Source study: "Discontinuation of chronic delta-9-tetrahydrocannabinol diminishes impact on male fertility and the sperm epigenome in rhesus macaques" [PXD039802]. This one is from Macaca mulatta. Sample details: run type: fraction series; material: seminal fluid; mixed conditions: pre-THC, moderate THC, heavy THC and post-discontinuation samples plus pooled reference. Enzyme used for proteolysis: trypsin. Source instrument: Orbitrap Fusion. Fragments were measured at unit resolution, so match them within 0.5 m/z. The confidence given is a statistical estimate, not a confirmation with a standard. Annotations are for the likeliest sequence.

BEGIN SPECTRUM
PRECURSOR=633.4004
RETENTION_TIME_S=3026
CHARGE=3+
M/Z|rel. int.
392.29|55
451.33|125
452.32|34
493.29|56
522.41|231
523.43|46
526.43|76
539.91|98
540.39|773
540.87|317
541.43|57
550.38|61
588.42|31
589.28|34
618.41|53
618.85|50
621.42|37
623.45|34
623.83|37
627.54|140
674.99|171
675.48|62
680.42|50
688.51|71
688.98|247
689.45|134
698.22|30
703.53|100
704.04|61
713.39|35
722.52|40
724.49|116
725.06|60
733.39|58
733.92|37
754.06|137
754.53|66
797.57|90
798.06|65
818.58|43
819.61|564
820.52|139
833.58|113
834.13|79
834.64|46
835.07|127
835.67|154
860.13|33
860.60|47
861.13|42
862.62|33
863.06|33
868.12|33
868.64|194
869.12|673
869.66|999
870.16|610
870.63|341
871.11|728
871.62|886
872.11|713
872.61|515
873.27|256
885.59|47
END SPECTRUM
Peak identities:
451.33 y1 +K[+304.2071]
522.41 y2 +A
722.52 y4 +SI
819.61 y5 +P
674.99 y7++ +PK[+304.2071]
703.53 y8++ +G
754.06 y9++ +T
392.29 b1 +[+304.2071]-S
493.29 b2 +T
550.38 b3 +G
540.39 b5++ +PK[+304.2071]
688.98 b8++ +PSI
724.49 b9++ +A
627.54 parent-H2O+++
452.32 y1 iso1
523.43 y2 iso1
820.52 y5 iso1
What it could be:
1. [+304.2071]-STGPK[+304.2071]PSIAK[+304.2071], probability 99%
PTMs: a TMTpro tag on the N-terminus, a TMTpro tag on K5 and a TMTpro tag on K10
Formula: C67[13C]21H151N15[15N]6O23
Calculated monoisotopic mass: 1897.1818 Da
Precursor mass error: -1.3 ppm
Bond coverage: 7 of 9
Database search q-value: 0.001
Neutral mass: 1897.179 Da
Residues the ladder does not order: P4-K5, S7-I8